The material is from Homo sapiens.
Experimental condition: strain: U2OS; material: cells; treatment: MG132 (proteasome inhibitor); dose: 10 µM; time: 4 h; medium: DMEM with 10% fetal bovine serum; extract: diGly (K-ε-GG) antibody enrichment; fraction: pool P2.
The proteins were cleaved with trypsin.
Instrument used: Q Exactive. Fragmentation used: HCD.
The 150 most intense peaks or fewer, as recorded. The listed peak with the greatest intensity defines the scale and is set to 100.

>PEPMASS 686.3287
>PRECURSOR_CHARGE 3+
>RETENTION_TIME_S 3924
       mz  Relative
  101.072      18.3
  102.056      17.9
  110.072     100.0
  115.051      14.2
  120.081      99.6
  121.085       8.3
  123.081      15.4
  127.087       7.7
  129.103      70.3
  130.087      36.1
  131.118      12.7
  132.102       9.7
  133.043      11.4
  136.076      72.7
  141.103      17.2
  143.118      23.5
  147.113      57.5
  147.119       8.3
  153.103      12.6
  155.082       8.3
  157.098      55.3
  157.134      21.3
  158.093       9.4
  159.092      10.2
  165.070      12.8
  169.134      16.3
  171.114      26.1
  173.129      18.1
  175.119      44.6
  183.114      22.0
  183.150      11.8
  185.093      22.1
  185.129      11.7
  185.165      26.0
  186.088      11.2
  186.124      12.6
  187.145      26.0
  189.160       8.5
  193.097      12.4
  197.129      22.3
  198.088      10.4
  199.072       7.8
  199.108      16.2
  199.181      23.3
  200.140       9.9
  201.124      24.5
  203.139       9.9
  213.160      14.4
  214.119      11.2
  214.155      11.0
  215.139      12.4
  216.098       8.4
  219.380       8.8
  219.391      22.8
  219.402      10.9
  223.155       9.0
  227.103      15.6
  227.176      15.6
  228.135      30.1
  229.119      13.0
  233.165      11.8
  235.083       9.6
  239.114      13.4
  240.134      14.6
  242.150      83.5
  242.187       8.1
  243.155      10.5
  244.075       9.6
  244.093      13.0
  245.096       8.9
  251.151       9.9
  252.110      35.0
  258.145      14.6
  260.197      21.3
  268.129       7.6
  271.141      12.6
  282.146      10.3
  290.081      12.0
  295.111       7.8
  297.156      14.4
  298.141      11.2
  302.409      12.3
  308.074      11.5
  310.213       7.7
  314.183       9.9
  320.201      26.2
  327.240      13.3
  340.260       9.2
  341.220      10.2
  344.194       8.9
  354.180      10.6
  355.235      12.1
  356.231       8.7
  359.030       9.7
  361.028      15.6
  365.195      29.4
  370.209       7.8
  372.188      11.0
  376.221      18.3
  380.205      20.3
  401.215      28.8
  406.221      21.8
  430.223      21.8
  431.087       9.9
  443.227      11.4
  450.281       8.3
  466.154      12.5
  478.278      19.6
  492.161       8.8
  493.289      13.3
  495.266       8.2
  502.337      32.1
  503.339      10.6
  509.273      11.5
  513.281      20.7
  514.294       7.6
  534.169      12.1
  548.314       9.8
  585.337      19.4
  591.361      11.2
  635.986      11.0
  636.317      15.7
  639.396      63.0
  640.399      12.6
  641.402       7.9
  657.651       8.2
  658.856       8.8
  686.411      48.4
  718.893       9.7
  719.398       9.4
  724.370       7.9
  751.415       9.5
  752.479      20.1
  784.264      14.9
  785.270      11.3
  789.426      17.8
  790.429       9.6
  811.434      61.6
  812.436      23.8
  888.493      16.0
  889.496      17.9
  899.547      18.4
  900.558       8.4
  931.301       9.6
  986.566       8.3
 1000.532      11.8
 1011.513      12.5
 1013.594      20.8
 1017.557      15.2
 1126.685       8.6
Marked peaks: immonium E = 102.056, immonium H = 110.072, immonium F = 120.081, immonium F isotope = 121.085, y1-H2O+ = 129.103, y1-NH3+ = 130.087, immonium C(cam) = 133.043, immonium Y = 136.076, y1+ = 147.113, a2+ = 157.098, b2+ = 185.093, y2-H2O+ = 242.187, y2+ = 260.197, b3-CH4SO+ = 268.129, y4++ = 320.201, y6++ = 450.281, b4+ = 492.161, internal IHK[GG] = 493.289, y3+ = 502.337, y3+ isotope = 503.339, internal PM[Oxidation]C[Carbamidomethyl]E = 534.169, y4+ = 639.396, y4+ isotope = 640.399, y4+ 2nd isotope = 641.402, y10++ = 718.893, y10++ isotope = 719.398, y5+ = 752.479, b6+ = 784.264, b6+ isotope = 785.270, y6+ = 899.547, y6+ isotope = 900.558, b7+ = 931.301, y7+ = 1013.594, y8+ = 1126.685
Candidates: {"SPM[Oxidation]C[Carbamidomethyl]EYM[Oxidation]INFIHK[GG]LK": "99%"}
Molecular formula: C90H141N23O26S3
Monoisotopic mass: 2055.9580 Da
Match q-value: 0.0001